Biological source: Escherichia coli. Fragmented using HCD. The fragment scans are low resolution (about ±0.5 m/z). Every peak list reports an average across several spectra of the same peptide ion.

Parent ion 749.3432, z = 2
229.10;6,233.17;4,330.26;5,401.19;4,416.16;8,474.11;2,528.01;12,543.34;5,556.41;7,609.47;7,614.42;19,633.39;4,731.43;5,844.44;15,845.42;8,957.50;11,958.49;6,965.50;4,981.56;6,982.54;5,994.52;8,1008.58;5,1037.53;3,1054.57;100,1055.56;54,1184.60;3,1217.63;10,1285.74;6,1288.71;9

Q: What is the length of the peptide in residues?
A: 13 residues in total.

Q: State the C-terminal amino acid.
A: L/I = leucine or isoleucine.

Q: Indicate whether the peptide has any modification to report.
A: Yes, this peptide has cyclised carbamidomethylation on C1.

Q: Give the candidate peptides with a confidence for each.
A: C(pyrocam)HYPLDDAGRPTL
Assignment confidence: 99%

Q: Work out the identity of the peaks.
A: 233.17 (y2), 330.26 (y3), 416.16 (a3), 528.01 (y10++), 543.34 (y5), 609.47 (y11++), 614.42 (y6), 633.39 (b11++), 844.44 (y8), 845.42 (y8 isotope), 957.50 (y9), 958.49 (y9 isotope), 994.52 (b9-H2O), 1037.53 (y10-NH3), 1054.57 (y10), 1055.56 (y10 isotope), 1217.63 (y11)

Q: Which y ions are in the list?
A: y2, y3, y5, y6, y8, y9, y10 and y11.

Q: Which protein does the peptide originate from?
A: Dipeptide transport ATP-binding protein DppD (dppD, P0AAG0), residues 315 to 327.

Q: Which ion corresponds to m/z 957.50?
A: The annotation at m/z 957.50 is y9, which stands for the last 9 residues (LDDAGRPTL), charge 1+.

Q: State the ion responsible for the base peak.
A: Ion y10 is the peak at m/z 1054.57: the last 10 residues (PLDDAGRPTL), charge 1+.